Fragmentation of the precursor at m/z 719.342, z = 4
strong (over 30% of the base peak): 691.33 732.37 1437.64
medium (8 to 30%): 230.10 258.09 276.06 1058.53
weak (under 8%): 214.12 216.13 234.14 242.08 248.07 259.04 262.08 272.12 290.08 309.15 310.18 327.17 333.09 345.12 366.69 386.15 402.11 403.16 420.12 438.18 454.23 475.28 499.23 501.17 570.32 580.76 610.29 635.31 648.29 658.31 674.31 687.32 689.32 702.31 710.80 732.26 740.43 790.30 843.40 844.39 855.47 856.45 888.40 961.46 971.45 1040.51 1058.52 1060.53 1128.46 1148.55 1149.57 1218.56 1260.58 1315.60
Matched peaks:
y2-H2O: 216.13
y2: 234.14
a2: 248.07
b2: 276.06
y5-H2O++: 309.15
internal PTQ: 327.17
b3: 333.09
internal SPC[+57.0215]: 345.12
y6++: 366.69
internal QPC[+57.0215]: 386.15
b4-H2O: 402.11
b4: 420.12
y4: 475.28
internal PC[+57.0215]QL: 499.23
b5-H2O: 501.17
b11++: 580.76
y5: 635.31
y11++: 658.31
b13++: 687.32
y6: 732.37
b8: 790.30
y7-NH3: 843.40
y9-H2O: 1040.51
y9: 1058.53
y10: 1218.56
y11: 1315.60
Proposed peptide: DC[+57.0215]GSVDGVIKEVNVSPC[+57.0215]PTQPC[+57.0215]QLSK
Reliability: 99%
Modified residues: carbamidomethylation on C2, carbamidomethylation on C17 and carbamidomethylation on C22
Share of listed intensity explained: 31%
Bond coverage: 13 of 25
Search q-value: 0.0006
From protein: NPC intracellular cholesterol transporter 2 (NPC2, P61916)
Residues: 26-51
Species: Homo sapiens
Measured neutral mass: 2873.339 Da
Order not shown by the fragments: D1-C2, V5-V8, I9-E11, V12-N13, V14-S15, P18-Q20, Q23-L24, S25-K26

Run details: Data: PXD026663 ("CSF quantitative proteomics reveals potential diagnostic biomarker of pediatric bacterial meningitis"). In terms of species, the sample is from Homo sapiens. Experimental condition: material: cerebrospinal fluid. Enzyme: trypsin. Spectrometer: Q Exactive. Charge deconvolution was applied to those fragments whose charge was readable.